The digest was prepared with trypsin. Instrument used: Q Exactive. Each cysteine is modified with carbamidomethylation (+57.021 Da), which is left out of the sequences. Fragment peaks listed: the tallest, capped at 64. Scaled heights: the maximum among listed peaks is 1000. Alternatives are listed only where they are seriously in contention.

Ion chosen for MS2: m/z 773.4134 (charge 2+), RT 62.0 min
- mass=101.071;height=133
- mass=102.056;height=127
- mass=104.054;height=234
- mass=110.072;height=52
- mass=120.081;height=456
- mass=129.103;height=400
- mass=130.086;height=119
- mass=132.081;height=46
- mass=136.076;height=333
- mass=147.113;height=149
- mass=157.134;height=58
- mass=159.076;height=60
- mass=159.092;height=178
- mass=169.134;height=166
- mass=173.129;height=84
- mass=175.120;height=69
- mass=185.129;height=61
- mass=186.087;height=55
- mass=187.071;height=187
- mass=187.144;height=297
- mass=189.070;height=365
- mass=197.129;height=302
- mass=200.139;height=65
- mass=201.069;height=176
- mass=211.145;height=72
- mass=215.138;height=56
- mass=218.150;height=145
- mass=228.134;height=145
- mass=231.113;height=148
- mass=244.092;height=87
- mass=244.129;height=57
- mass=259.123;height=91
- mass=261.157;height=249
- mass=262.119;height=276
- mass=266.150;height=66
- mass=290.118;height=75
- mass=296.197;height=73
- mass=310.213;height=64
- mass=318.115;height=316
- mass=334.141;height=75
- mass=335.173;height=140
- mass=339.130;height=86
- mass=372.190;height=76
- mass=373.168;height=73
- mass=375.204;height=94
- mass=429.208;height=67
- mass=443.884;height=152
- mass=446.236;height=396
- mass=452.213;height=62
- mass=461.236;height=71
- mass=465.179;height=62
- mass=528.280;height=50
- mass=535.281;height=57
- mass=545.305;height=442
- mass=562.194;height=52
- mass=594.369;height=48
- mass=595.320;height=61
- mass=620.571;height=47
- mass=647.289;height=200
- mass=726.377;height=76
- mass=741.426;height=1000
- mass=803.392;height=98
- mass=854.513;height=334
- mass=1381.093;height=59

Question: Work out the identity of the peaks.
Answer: 147.113: y1 | 261.157: y2 | 446.236: y4 | 545.305: y5 | 741.426: y7 | 854.513: y8 | 189.070: b2 | 318.115: b3 | 465.179: b4 | 129.103: y1-H2O | 130.086: y1-NH3 | 244.129: y2-NH3 | 372.190: y3-NH3 | 429.208: y4-NH3 | 528.280: y5-NH3 | 562.194: b5-NH3 | 290.118: a3 | 159.076: int(GE-CO) | 169.134: int(PV-CO) | 186.087: int(GQ) | 187.071: int(GE) | 197.129: int(PV) | 200.139: int(NI-CO) | 211.145: int(LP) | 228.134: int(NI) | 262.119: int(FN) | 296.197: int(PVV) | 310.213: int(LPV) | 334.141: int(GEF) | 375.204: int(FNI) | 595.320: int(PVVGQN) | 101.071: Imm-Q | 102.056: Imm-E | 104.054: Imm-M | 120.081: Imm-F

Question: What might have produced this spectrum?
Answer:
* MGEFNILPVVGQNK (confidence 0.99)

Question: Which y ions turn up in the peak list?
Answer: y1, y2, y4, y5, y7 and y8.

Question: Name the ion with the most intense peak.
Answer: m/z 741.426 is y7: the last 7 residues (PVVGQNK), charge 1+.

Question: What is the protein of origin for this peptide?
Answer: ATP-binding protein (HMPREF9195_02160, A0AA87NPU6, Treponema medium), residues 301 to 314.